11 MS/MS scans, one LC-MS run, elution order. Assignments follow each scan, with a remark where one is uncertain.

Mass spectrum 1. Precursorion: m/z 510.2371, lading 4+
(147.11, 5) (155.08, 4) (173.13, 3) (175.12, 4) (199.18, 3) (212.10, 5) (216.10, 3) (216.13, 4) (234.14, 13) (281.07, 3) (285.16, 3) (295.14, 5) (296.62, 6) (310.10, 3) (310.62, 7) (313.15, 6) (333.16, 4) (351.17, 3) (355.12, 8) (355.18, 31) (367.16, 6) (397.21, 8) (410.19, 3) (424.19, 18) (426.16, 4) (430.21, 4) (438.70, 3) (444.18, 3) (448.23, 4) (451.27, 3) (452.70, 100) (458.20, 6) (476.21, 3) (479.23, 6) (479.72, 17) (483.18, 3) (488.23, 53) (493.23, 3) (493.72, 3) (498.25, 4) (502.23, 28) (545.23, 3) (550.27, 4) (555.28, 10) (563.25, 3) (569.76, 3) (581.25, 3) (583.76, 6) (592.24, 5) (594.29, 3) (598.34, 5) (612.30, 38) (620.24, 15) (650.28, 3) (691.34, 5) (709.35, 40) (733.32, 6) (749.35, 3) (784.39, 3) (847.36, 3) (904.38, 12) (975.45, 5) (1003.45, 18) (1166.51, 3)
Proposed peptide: (+57.02)-C(+57.02)HAGHLNGVYYPGGTYSK, 0.60 / C(+57.02)H(+57.02)AGHLNGVYYPGGTYSK, 0.10
Same sequence; the site is what is uncertain.
Precursor neutral mass: 2036.919 Da
Marked peaks (first sequence): {"y1": 147.11, "internal-PG": 155.08, "internal-PGG": 212.10, "internal-GGT": 216.10, "y2-H2O": 216.13, "y2": 234.14, "internal-LNG": 285.16, "b5^2": 310.62, "internal-PGGT": 313.15, "b2": 355.12, "y7^2": 355.18, "b6^2": 367.16, "y3": 397.21, "b7^2": 424.19, "b3": 426.16, "b8-NH3^2": 444.18, "b8^2": 452.70, "b12^3": 476.21, "b4": 483.18, "b9-NH3^2": 493.72, "y4": 498.25, "b9^2": 502.23, "y5": 555.28, "internal-PGGTYS": 563.25, "b10^2": 583.76, "a5": 592.24, "y6-H2O": 594.29, "y6": 612.30, "b5": 620.24, "y7-H2O": 691.34, "y7": 709.35, "b6": 733.32, "b7": 847.36, "b8": 904.38, "b9": 1003.45, "b10": 1166.51}

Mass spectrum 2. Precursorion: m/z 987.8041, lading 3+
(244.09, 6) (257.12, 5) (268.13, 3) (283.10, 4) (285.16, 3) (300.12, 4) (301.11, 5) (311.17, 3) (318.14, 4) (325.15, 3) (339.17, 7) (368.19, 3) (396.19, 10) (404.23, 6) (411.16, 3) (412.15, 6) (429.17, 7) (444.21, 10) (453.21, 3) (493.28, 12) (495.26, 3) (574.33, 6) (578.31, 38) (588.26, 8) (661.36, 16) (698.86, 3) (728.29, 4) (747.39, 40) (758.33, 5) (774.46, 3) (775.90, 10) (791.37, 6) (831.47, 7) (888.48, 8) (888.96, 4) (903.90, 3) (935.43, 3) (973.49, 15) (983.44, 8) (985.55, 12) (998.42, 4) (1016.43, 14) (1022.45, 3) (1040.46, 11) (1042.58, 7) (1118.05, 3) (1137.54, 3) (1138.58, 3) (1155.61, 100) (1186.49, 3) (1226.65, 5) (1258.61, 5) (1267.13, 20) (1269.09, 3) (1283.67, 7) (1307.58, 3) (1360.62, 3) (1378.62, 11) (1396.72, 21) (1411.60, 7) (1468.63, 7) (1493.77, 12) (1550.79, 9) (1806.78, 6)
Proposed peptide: GDAGQP(+15.99)GEKGSP(+15.99)GP(+15.99)QGPP(+15.99)GAP(+15.99)GPGGISGITGAR, 0.70
Precursor neutral mass: 2960.390 Da
Marked peaks: {"b3": 244.09, "internal-AGQ": 257.12, "internal-GPP(+15.99)": 268.13, "b4-H2O": 283.10, "internal-P(+15.99)GE": 300.12, "b4": 301.11, "internal-GPP(+15.99)G": 325.15, "internal-PP(+15.99)GA": 339.17, "internal-P(+15.99)QGP": 396.19, "y4": 404.23, "b5-H2O": 411.16, "b5-NH3": 412.15, "b5": 429.17, "y11^2": 493.28, "y6": 574.33, "y13^2": 578.31, "y7": 661.36, "y16^2": 698.86, "b8": 728.29, "y17^2": 747.39, "y18^2": 775.90, "y9": 831.47, "y10": 888.48, "b20^2": 903.90, "y11": 985.55, "y13-NH3": 1138.58, "y13": 1155.61, "y14": 1226.65, "y28-NH3^2": 1258.61, "y28^2": 1267.13, "y15": 1283.67, "y16": 1396.72, "b15": 1411.60, "b16": 1468.63, "y17": 1493.77, "y18": 1550.79, "b20": 1806.78}

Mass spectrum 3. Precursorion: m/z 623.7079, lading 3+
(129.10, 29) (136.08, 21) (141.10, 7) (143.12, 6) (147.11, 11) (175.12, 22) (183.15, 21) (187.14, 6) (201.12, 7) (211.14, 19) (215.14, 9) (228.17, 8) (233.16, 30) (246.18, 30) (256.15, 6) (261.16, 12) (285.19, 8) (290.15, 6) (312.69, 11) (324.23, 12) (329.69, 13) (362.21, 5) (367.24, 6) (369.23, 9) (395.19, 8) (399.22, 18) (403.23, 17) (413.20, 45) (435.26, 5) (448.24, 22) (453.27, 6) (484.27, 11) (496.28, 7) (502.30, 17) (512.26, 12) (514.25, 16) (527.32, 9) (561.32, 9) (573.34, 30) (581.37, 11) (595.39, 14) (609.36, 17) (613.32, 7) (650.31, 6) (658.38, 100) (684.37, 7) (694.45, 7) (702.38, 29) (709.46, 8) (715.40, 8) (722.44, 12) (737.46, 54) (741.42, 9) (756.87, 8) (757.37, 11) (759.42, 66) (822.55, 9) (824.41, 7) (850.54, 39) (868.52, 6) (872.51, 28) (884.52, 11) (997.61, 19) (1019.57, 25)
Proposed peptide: (+57.02)-VKELPLIFITPLSDVK, 0.55 / VK(+57.02)ELPLIFITPLSDVK, 0.10
Same sequence; the site is what is uncertain.
Precursor neutral mass: 1868.102 Da
Marked peaks (first sequence): {"a1": 129.10, "y1": 147.11, "internal-LP-CO": 183.15, "internal-IT-CO": 187.14, "internal-LS": 201.12, "internal-LP": 211.14, "internal-IT": 215.14, "y2-H2O": 228.17, "internal-IF-CO": 233.16, "y2": 246.18, "internal-IF": 261.16, "b2": 285.19, "b5^2": 312.69, "internal-LPL": 324.23, "y6^2": 329.69, "internal-FIT": 362.21, "b6^2": 369.23, "internal-TPLS": 399.22, "internal-PLSD": 413.20, "y4": 448.24, "internal-ELPL": 453.27, "b4": 527.32, "y5": 561.32, "y6": 658.38, "a6": 709.46, "b6": 737.46, "y7-H2O": 741.42, "y7": 759.42, "a7": 822.55, "b7": 850.54, "y8": 872.51, "b8": 997.61, "y9": 1019.57}

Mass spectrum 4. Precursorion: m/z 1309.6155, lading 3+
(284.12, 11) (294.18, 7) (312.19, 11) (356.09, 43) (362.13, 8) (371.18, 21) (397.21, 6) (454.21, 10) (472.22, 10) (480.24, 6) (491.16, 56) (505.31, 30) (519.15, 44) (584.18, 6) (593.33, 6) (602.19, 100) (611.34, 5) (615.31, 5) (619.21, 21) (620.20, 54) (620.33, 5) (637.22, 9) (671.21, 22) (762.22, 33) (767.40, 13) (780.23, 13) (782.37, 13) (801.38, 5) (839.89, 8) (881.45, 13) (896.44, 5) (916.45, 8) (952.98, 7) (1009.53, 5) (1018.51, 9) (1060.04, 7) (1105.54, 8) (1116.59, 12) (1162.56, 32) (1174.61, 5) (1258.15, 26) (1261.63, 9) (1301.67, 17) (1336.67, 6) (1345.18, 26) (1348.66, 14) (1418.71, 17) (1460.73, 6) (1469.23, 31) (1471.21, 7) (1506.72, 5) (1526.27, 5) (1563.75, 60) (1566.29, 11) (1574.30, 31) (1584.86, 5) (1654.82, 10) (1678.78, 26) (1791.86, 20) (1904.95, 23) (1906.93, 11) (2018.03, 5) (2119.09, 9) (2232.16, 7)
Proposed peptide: unidentified
Precursor neutral mass: 3925.825 Da

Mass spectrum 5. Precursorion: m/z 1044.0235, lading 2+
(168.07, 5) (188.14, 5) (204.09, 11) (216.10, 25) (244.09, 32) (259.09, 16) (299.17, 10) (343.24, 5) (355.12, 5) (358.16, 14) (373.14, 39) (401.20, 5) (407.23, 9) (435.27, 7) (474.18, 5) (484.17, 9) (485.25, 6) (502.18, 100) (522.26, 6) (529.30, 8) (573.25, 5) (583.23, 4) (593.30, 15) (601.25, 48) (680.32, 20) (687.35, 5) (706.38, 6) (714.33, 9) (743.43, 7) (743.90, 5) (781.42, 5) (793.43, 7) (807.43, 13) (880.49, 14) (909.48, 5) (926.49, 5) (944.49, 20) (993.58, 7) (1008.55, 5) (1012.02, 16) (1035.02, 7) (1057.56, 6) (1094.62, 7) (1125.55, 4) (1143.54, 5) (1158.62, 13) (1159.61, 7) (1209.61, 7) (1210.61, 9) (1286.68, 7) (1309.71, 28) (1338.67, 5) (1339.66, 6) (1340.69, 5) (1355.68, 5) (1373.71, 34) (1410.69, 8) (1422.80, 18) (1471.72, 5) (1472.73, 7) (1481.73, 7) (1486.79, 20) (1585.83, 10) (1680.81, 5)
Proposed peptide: (+57.02)-DAEEVISQTIHTIADM(+15.99)IK, 0.70
Precursor neutral mass: 2086.032 Da
Marked peaks: {"a2": 216.10, "b2": 244.09, "internal-EE": 259.09, "y3-CH4SO": 343.24, "b3-H2O": 355.12, "internal-EEV": 358.16, "b3": 373.14, "internal-TIAD": 401.20, "y3": 407.23, "a4": 474.18, "b4-H2O": 484.17, "b4": 502.18, "y4": 522.26, "y5-CH4SO": 529.30, "a5": 573.25, "b5-H2O": 583.23, "y5": 593.30, "b5": 601.25, "y12^2": 687.35, "y6": 706.38, "b6": 714.33, "y7-CH4SO": 743.43, "y13^2": 743.90, "y14^2": 793.43, "y7": 807.43, "y8-CH4SO": 880.49, "y8": 944.49, "y9-CH4SO": 993.58, "parent-CH4SO^2": 1012.02, "parent-H2O^2": 1035.02, "y9": 1057.56, "y10-CH4SO": 1094.62, "b10-H2O": 1125.55, "b10": 1143.54, "y10": 1158.62, "y11": 1286.68, "y12-CH4SO": 1309.71, "y12-H2O": 1355.68, "y12": 1373.71, "y13-CH4SO": 1422.80, "y13": 1486.79, "b15": 1680.81}

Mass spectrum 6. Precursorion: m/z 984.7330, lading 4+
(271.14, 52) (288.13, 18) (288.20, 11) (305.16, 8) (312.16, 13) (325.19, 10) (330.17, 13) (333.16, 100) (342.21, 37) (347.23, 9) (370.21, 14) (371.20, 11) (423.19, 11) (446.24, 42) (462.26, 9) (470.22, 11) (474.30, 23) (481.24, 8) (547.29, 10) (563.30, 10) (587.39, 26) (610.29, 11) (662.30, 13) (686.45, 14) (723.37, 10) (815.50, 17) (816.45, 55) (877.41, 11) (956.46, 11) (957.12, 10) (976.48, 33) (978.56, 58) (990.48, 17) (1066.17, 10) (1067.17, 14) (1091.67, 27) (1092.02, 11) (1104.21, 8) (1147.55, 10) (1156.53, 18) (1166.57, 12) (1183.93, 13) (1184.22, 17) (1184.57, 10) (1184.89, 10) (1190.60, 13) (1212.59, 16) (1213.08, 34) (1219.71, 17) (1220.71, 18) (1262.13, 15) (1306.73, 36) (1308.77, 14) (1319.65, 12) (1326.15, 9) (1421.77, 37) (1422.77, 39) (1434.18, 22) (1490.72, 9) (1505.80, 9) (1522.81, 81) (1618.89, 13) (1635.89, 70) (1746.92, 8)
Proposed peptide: VGNVQELSELSEQVLETLHDAMH(+57.02)ETLC(+57.02)PGVTDISK, 0.15 / VGNVQELSELSEQVLETLH(+57.02)DAMHETLC(+57.02)PGVTDISK, 0.15
Same sequence; the site is what is uncertain.
Precursor neutral mass: 3934.903 Da
Marked peaks (first sequence): {"b3": 271.14, "internal-ELS-H2O": 312.16, "internal-ELS": 330.17, "a4": 342.21, "y3": 347.23, "b4": 370.21, "internal-QEL": 371.20, "y4": 462.26, "internal-PGVTD": 470.22, "b5-NH3": 481.24, "y5": 563.30, "b6-NH3": 610.29, "b7-NH3": 723.37, "y8": 816.45, "b9": 956.46, "y9": 976.48, "y28^3": 1066.17, "y11": 1190.60, "y21^2": 1212.59, "y21^2 M+1": 1213.08, "y22^2": 1262.13, "y12": 1319.65, "y23^2": 1326.15, "y25^2": 1434.18, "y26^2": 1490.72}

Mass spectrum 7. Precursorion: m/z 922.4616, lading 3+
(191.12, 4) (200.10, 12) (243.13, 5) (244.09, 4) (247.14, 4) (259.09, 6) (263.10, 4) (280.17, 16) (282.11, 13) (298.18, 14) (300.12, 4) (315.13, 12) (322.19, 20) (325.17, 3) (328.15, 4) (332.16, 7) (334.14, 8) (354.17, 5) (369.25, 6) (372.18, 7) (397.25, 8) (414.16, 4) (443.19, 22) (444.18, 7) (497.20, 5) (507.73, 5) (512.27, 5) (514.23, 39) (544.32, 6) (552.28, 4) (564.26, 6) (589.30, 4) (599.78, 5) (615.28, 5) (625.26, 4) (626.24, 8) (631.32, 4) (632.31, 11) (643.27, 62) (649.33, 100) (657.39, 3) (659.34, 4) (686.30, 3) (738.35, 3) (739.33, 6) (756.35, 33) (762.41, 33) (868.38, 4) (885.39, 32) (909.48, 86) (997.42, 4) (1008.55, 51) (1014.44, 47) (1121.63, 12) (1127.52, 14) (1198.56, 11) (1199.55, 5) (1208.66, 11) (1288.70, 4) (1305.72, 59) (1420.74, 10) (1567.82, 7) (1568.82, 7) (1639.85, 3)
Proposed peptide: (+57.02)-AADQAELEEIAFDPSLVFIPTEFR, 0.70
Precursor neutral mass: 2764.363 Da
Marked peaks: {"b2": 200.10, "internal-EL": 243.13, "internal-DQ": 244.09, "internal-VF": 247.14, "internal-EE": 259.09, "internal-FD": 263.10, "internal-PSL-H2O": 280.17, "internal-DPS-H2O": 282.11, "internal-PSL": 298.18, "internal-DPS": 300.12, "b3": 315.13, "y2": 322.19, "y5^2": 325.17, "internal-PTE": 328.15, "internal-AFD": 334.14, "internal-ELE-H2O": 354.17, "internal-ELE": 372.18, "internal-PSLV": 397.25, "b4": 443.19, "b5-NH3": 497.20, "b5": 514.23, "y4": 552.28, "b6-H2O": 625.26, "b6-NH3": 626.24, "y5-H2O": 631.32, "y5-NH3": 632.31, "b6": 643.27, "y5": 649.33, "internal-PSLVFI": 657.39, "b7-H2O": 738.35, "b7-NH3": 739.33, "b7": 756.35, "y6": 762.41, "b8": 885.39, "y7": 909.48, "y8": 1008.55, "b9": 1014.44, "y9": 1121.63, "b10": 1127.52, "b11": 1198.56, "y10": 1208.66, "y11-NH3": 1288.70, "y11": 1305.72, "y12": 1420.74, "y13": 1567.82, "y13 M+1": 1568.82}

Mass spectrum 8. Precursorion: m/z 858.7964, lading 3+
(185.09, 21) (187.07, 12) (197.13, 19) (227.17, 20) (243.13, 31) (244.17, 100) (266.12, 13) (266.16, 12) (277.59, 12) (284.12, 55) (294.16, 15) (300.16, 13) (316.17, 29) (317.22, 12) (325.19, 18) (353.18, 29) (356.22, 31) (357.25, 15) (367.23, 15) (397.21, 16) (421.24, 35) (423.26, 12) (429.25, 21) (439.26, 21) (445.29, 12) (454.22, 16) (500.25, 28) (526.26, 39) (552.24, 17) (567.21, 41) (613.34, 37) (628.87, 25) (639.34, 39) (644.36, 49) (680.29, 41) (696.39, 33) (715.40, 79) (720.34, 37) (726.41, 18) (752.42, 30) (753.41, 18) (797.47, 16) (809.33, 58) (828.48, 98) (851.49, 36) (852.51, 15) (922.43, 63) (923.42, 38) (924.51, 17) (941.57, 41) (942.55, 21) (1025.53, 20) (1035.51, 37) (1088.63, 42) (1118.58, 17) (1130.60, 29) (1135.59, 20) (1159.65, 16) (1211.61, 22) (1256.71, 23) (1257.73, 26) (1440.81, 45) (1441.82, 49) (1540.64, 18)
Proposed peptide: N(-17.03)ADPGELELIVPSPAFILAAESLPK, 0.70
Precursor neutral mass: 2573.367 Da
Marked peaks: {"internal-PS": 185.09, "internal-AD": 187.07, "internal-VP": 197.13, "internal-LI": 227.17, "internal-EL": 243.13, "y2": 244.17, "internal-ADP": 284.12, "internal-GEL": 300.16, "internal-PAF": 316.17, "internal-PSPA": 353.18, "internal-LEL": 356.22, "y3": 357.25, "internal-PGEL": 397.21, "internal-PAFI": 429.25, "internal-AFIL": 445.29, "internal-PSPAF": 500.25, "b6": 567.21, "y12^2": 628.87, "internal-PGELEL": 639.34, "y6": 644.36, "b7": 680.29, "y7": 715.40, "b8": 809.33, "y8": 828.48, "b9": 922.43, "y9": 941.57, "b10": 1035.51, "y10": 1088.63, "y11": 1159.65, "y12": 1256.71, "y12 M+1": 1257.73, "y14": 1440.81, "y14 M+1": 1441.82}

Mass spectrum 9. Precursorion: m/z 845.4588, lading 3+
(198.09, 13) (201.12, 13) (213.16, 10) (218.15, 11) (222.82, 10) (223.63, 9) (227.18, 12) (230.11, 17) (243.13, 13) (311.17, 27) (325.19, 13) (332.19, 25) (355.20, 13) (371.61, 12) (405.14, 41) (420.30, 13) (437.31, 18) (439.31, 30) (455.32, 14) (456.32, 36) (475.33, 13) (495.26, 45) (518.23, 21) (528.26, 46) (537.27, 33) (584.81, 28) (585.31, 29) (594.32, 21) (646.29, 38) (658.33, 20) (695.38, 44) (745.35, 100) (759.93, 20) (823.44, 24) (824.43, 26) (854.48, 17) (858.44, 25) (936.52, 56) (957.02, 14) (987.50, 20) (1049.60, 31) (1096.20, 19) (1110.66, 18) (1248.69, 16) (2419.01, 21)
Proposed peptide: (+57.02)-AEM(+15.99)LQVLQSLEAVLIQTVYNAK, 0.75
Precursor neutral mass: 2533.355 Da
Marked peaks: {"y2-NH3": 201.12, "internal-VL": 213.16, "y2": 218.15, "internal-LI": 227.18, "a2": 230.11, "internal-LE": 243.13, "y3": 332.19, "b3": 405.14, "y4": 495.26, "b4": 518.23, "y5": 594.32, "b5": 646.29, "y6": 695.38, "b6": 745.35, "y7": 823.44, "b7": 858.44, "y8": 936.52, "y9": 1049.60}

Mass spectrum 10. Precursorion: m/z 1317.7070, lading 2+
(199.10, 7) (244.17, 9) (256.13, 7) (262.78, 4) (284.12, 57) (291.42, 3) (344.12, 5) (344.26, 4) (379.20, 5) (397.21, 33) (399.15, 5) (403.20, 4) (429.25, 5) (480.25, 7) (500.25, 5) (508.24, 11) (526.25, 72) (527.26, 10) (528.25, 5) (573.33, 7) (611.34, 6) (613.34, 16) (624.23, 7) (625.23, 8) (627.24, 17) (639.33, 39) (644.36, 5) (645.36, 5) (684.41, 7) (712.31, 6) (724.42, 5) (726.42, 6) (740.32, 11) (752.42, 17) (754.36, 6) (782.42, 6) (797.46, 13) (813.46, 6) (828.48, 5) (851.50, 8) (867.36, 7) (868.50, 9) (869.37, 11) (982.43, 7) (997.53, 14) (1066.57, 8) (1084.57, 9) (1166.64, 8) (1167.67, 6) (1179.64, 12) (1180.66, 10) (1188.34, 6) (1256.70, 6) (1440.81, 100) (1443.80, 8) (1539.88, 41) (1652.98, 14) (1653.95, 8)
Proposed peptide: (+43.01)-NADPGELELIVPSPAFILAAESLPK, 0.75
Precursor neutral mass: 2633.399 Da
Marked peaks: {"y2": 244.17, "internal-SPA": 256.13, "internal-ADP": 284.12, "b3": 344.12, "internal-PGEL": 397.21, "internal-DPGE": 399.15, "internal-SPAF": 403.20, "internal-PSPAF": 500.25, "internal-PGELE": 526.25, "y5": 573.33, "b6": 627.24, "internal-PGELEL": 639.33, "y6": 644.36, "b7": 740.32, "y8": 828.48, "b8": 869.37, "b9": 982.43, "y12": 1256.70, "y14": 1440.81, "y15": 1539.88, "y16": 1652.98}

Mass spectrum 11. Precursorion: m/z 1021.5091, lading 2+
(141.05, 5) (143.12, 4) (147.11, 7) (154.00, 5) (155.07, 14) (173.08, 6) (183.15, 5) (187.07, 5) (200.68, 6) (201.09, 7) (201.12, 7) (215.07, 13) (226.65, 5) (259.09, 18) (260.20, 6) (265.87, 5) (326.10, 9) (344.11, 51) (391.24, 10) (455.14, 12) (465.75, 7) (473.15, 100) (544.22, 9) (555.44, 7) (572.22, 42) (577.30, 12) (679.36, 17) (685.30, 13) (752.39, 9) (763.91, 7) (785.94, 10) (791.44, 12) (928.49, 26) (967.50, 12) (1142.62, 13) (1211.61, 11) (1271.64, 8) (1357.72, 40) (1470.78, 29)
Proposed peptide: (+27.99)-DAEEVISQTIHTIADMIK, 0.90
PTMs: formylation on the N-terminus | Share of listed intensity explained: 74% | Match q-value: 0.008 | Precursor neutral mass: 2041.004 Da | Residues the ladder does not order: D1-A2, S7-Q8, T9-I10, T12-I13, A14-D15
Marked peaks: {"y1": 147.11, "a2": 187.07, "internal-AE": 201.09, "internal-IS": 201.12, "b2": 215.07, "internal-EE": 259.09, "y2": 260.20, "b3-H2O": 326.10, "b3": 344.11, "y3": 391.24, "b4-H2O": 455.14, "b4": 473.15, "a5": 544.22, "b5": 572.22, "y5": 577.30, "y12^2": 679.36, "b6": 685.30, "y7": 791.44, "y8": 928.49, "y10": 1142.62, "y12": 1357.72}

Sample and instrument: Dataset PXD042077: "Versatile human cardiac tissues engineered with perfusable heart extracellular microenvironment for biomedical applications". The biological material was derived from Sus scrofa domesticus. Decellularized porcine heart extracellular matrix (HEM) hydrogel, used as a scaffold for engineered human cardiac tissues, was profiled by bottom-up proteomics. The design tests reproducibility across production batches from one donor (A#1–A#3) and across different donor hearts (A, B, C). Sample conditions: material: decellularized heart extracellular matrix hydrogel. The protease here was trypsin. Fragmentation: HCD; instrument: Q Exactive HF.